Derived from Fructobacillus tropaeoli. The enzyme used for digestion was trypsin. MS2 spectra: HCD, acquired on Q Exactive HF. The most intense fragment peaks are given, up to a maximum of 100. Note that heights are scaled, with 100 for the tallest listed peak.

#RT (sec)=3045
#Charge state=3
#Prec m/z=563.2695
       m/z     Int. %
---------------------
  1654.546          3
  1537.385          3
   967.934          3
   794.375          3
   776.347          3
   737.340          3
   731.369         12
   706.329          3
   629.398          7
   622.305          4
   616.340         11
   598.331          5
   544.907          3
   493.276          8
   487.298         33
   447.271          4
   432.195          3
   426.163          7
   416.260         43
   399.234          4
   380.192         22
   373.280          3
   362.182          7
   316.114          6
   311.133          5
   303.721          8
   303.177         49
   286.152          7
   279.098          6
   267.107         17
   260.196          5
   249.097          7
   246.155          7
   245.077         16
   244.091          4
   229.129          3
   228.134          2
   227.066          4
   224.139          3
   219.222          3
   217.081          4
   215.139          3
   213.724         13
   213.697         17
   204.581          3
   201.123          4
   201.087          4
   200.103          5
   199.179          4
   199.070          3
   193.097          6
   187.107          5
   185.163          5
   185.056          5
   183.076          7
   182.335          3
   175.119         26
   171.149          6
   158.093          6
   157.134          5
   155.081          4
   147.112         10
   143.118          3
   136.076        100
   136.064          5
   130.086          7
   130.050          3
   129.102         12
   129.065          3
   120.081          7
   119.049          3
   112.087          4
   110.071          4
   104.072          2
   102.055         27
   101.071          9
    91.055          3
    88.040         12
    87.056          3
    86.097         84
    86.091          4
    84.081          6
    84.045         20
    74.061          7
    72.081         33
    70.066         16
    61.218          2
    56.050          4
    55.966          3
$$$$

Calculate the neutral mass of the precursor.
Take the m/z, subtract 1.00728, multiply what remains by 3, and you get 1686.787 Da.

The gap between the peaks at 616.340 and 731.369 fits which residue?
Between the peaks lies a gap of 115.029, matching aspartate (D), for which the residue mass is 115.027.

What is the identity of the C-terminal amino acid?
Arginine (R)

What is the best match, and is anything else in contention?
- EHLIEDGYDEALGAR (99%)

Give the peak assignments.
136.08	Y immonium
86.10	L/I immonium
303.18	y3
416.26	y4
487.30	y5
102.06	a1
175.12	y1
380.19	b3
84.05	E-H2O immonium
267.11	b2
245.08	int. ED
731.37	y7
88.04	D immonium
616.34	y6
101.07	int. GA-CO
493.28	b4
362.18	b3-H2O
183.08	int. EA-H2O
246.16	y2
249.10	b2-H2O
286.15	y3-NH3
279.10	int. YD
316.11	int. DEA
158.09	y1-NH3
598.33	y6-H2O
110.07	H immonium
227.07	int. ED-H2O
201.09	int. EA
399.23	y4-NH3
217.08	int. ED-CO
112.09	R-NH3 immonium
737.34	b6
129.07	int. GA
794.38	b7
229.13	y2-NH3
776.35	b7-H2O

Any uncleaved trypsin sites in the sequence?
No site was missed.

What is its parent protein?
ATP-binding subunit ClpA (ClpA) (FTRO_0080070, A0A3F3H4L1), residues 651 to 665.

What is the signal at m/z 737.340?
m/z 737.340 is identified as b6, representing the first 6 residues (EHLIED), charge 1+.